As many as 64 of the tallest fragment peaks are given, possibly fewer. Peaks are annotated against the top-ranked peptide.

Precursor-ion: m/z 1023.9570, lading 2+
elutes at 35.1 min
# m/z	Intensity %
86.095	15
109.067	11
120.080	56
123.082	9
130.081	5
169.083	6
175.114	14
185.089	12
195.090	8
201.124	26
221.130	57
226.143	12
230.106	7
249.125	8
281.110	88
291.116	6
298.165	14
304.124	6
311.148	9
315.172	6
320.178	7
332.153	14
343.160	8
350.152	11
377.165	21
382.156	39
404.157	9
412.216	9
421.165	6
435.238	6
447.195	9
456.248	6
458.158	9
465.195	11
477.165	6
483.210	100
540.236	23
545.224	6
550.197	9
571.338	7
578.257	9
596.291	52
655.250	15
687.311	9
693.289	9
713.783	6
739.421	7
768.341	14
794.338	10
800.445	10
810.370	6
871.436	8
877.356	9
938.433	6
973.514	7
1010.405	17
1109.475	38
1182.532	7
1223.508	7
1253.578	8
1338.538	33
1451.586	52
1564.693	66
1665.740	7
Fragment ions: 86.095 L/I immonium; 120.080 F immonium; 221.130 TF-CO internal; 249.125 TF internal; 281.110 y2; 320.178 b2; 343.160 EVN internal; 382.156 y3; 465.195 y4-H2O; 483.210 y4; 578.257 b4; 596.291 y5; 693.289 b5; 794.338 b6; 938.433 y8; 1010.405 b8; 1109.475 b9; 1223.508 b10; 1253.578 y11; 1338.538 b11; 1564.693 b13; 1665.740 b14
Sequences that fit: {"YREEDTSEVNDIITTFD": "99%"}
Bond coverage: 12 of 16; From protein: Ankyrin repeat domain-containing protein 55 (ANKRD55, Q3KP44); Peptide ends: one end was not made by the enzyme

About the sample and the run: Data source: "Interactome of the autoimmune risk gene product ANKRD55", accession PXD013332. The biological material was derived from Homo sapiens. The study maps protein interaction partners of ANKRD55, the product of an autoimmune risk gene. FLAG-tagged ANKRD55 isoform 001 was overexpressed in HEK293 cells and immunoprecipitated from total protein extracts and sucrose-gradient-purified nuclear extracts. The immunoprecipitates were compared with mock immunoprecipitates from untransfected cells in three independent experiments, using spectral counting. FLAG immunoprecipitation; SDS-PAGE with SYPRO Ruby staining; whole lanes cut into gel pieces; in-gel trypsin digestion; nanoAcquity UPLC with BEH130 C18 column, 60 min gradient; LTQ Orbitrap XL DDA with CID top 6; some samples TiO2 phosphopeptide enrichment. Sample conditions: strain: HEK293; material: cells; genotype: overexpression of FLAG-ANKRD55 isoform 001; extract: total protein extract, FLAG immunoprecipitate; method: nanoLC-MS/MS, LTQ Orbitrap XL, DDA CID. Digested with trypsin. Fragmentation type: CID.